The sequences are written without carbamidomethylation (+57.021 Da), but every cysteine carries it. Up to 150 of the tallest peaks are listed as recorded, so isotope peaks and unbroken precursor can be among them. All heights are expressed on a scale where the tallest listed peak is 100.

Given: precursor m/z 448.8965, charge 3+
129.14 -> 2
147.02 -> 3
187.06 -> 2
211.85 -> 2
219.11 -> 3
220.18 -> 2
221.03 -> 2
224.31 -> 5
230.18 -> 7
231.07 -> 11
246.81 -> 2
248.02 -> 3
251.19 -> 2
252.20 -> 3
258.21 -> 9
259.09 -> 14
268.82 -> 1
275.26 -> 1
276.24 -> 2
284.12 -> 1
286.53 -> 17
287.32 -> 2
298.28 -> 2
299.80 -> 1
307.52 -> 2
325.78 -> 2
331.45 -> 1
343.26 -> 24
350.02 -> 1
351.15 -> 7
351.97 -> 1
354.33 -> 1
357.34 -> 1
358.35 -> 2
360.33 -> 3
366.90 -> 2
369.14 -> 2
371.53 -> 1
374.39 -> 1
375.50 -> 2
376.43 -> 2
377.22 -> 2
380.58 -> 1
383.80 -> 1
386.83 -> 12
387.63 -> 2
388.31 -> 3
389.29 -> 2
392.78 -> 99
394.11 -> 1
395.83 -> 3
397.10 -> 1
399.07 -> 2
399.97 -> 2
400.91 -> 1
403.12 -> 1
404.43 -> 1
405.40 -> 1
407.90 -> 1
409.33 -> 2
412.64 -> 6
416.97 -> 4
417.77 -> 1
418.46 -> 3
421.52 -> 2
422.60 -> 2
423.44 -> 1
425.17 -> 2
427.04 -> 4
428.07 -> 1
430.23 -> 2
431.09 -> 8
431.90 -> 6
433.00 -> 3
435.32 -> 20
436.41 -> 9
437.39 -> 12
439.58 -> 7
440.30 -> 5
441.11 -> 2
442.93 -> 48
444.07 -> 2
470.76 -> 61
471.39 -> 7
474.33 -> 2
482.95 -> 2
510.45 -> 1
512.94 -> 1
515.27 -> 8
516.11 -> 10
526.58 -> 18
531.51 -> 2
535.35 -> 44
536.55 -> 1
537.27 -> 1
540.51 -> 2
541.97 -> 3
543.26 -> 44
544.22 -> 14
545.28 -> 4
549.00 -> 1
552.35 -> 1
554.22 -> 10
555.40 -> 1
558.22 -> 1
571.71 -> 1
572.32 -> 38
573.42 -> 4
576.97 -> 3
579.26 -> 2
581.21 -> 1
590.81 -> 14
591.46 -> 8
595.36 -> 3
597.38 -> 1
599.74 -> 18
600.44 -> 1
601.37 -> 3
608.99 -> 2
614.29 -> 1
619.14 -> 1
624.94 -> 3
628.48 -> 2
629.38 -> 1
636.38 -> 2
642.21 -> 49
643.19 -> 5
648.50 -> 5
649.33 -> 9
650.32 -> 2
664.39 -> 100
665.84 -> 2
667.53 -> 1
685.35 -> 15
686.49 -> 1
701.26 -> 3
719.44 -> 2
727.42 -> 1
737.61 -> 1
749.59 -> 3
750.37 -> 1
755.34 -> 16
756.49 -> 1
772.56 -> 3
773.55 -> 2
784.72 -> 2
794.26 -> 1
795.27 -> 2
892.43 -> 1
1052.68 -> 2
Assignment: QFEGVVLHCQK
Confidence: 99%
Elemental formula: C59H93N17O17S; Error: +1.5 ppm; Bond coverage: 8 of 10; Source protein: RNA-binding protein P (RBP-P, Q9LJ04); Protein positions: 331-341; Taxon: Oryza sativa
Peak labels: y(6)²⁺ 392.78, y(8)²⁺ 470.76, b(5)-H2O 543.26, y(9)²⁺ 535.35, y(4) 572.32, y(5)²⁺ 343.26, y(3) 435.32, b(10)²⁺ 599.74, y(4)²⁺ 286.53, y(5) 685.35, b(2)-NH3 259.09, b(10)-H2O²⁺ 590.81, b(5)-H2O 13C 544.22, y(4)-H2O 554.22, b(2)-H2O or y(2)-NH3 258.21, y(4) 13C 573.42, y(1) 147.02, y(10)²⁺ 608.99, y(4)-H2O 13C 555.40, y(5) 13C 686.49

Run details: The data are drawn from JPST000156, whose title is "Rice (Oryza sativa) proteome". The specimen is from Oryza sativa. Recorded for this sample: material: undifferentiated cultured cells; extract: tryptic digest; fraction: IEF fraction 4. Digestion was done with trypsin. Analysis was carried out on LTQ Orbitrap. Fragment tolerance: 0.5 m/z.